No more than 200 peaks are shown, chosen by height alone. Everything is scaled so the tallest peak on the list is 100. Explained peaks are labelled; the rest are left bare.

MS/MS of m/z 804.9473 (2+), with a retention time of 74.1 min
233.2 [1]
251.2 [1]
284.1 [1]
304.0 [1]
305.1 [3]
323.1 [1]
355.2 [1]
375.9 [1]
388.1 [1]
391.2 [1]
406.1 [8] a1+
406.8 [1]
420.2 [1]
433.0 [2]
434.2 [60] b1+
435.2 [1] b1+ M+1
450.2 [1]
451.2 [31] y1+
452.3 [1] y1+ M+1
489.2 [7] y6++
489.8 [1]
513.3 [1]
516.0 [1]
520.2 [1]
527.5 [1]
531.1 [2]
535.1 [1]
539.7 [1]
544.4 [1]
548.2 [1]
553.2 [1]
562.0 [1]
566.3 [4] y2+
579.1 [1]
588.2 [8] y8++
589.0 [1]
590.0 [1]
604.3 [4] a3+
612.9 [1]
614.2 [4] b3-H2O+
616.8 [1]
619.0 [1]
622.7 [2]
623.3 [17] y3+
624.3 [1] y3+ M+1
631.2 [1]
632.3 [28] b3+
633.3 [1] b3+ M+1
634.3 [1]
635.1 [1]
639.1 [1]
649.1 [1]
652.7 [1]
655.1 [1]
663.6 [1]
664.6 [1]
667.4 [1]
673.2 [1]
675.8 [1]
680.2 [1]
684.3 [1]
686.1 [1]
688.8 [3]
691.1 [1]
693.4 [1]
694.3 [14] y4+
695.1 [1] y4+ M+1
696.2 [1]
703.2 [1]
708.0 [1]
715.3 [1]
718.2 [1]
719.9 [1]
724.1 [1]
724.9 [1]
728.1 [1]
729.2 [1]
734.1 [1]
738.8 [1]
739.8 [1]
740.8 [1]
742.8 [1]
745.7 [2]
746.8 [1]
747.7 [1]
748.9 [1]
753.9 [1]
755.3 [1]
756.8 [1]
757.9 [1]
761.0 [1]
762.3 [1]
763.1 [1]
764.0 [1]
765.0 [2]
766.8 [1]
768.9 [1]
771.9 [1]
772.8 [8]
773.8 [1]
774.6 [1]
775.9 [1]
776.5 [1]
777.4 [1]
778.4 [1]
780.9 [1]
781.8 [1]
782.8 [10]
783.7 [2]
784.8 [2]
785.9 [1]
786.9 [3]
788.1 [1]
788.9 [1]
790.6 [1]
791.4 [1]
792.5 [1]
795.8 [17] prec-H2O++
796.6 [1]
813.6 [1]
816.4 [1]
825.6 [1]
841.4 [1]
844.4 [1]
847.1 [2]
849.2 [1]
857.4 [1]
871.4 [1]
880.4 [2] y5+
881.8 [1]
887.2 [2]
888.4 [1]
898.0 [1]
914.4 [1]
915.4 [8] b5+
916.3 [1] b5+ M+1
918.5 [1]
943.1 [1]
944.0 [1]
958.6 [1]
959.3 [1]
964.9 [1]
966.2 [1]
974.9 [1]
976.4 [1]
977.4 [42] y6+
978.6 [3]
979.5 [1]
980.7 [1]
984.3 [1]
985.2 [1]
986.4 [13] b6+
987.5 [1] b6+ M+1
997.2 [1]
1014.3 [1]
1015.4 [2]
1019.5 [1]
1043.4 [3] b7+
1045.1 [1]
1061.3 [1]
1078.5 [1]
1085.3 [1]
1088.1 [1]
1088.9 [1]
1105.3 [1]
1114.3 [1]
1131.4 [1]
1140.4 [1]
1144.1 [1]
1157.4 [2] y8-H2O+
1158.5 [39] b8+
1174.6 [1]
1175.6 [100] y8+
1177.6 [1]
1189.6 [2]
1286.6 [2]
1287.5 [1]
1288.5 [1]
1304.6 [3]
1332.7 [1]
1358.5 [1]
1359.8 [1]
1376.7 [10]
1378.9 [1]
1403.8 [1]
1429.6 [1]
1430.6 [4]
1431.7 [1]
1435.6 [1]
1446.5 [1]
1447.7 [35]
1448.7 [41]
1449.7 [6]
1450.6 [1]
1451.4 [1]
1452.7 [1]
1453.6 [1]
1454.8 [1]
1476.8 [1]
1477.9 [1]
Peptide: [TMTpro]-EPTPWAGDK[TMTpro] (prob. 0.99)
Calculated monoisotopic mass: 1607.8805 Da
Precursor error: -0.3 ppm
Explained intensity: 63%
Bond coverage: 7 of 8
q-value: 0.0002
Protein match: Male-specific lethal 1 homolog (MSL1, Q68DK7)
Taxon: Homo sapiens
Residues the ladder does not order: P2-T3

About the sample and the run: Species of origin: Homo sapiens. The sample: strain: THP-1; material: cells, anti-FLAG immunoprecipitate; treatment: anti-FLAG pull-down; mixed bait: parental, FLAG-KANSL2, FLAG-KANSL3, FLAG-KAT8. The proteins had been digested by trypsin. Instrument and fragmentation method: Orbitrap Fusion Lumos, CID. Expect fragment mass errors of up to 0.5 m/z.